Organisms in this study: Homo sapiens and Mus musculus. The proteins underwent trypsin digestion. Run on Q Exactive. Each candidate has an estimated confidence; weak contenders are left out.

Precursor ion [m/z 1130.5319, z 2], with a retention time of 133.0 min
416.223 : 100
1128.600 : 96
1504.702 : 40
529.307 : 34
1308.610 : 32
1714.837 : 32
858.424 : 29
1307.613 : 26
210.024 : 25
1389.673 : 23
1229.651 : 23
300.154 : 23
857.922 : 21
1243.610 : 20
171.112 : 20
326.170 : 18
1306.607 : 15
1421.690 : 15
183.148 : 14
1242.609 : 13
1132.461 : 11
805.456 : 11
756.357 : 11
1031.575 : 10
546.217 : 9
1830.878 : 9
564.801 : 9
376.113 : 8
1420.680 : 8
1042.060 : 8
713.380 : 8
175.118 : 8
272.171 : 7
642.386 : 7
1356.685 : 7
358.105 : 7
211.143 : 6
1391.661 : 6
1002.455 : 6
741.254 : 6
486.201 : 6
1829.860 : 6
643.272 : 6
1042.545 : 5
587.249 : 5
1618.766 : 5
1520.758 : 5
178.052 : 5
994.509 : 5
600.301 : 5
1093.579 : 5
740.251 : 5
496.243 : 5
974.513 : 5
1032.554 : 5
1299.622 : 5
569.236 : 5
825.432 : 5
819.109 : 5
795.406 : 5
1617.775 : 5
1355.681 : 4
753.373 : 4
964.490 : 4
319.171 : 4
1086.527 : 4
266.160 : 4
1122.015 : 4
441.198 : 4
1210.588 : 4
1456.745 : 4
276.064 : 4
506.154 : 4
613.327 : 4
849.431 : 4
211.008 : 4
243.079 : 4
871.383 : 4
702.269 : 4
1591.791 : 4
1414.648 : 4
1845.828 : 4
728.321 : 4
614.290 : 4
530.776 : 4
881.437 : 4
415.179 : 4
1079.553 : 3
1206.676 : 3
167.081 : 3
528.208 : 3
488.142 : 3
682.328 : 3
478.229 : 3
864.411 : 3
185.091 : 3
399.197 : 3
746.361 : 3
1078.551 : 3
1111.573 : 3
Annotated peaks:
* 171.112 = b2
* 175.118 = y1
* 183.148 = PI-CO internal
* 211.143 = PI internal
* 276.064 = DC(+57.02) internal
* 300.154 = b3
* 319.171 = y3
* 326.170 = DPI internal
* 358.105 = EMD-H2O internal
* 376.113 = EMD internal
* 399.197 = y4-NH3
* 416.223 = y4
* 441.198 = DPID internal
* 486.201 = PIDC(+57.02) internal
* 528.208 = b5-H2O
* 529.307 = y5
* 546.217 = b5
* 564.801 = y10^2+
* 587.249 = PIDC(+57.02)T internal
* 600.301 = PPEYI internal
* 642.386 = y6
* 643.272 = b6
* 713.380 = PPEYIL internal
* 756.357 = b7
* 805.456 = y7
* 857.922 = y15^2+
* 858.424 = y15^2+ isotope
* 871.383 = b8
* 1111.573 = y10-NH3
* 1122.015 = precursor-NH3^2+
* 1128.600 = y10
* 1132.461 = b10
* 1229.651 = y11
* 1389.673 = y12
* 1504.702 = y13
* 1617.775 = y14
* 1618.766 = y14 isotope
* 1714.837 = y15
* 1829.860 = y16
* 1830.878 = y16 isotope
Proposed sequence: GLEMDPIDC(+57.02)TPPEYILPGSR - high
Modifications: carbamidomethylation on C9; Formula: C98H154N24O33S2; Precursor mass error: -2.6 ppm; Share of listed intensity explained: 62%; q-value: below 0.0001; Neutral mass: 2259.049 Da; Order taken from the database: G1-L2, P11-E13, G18-S19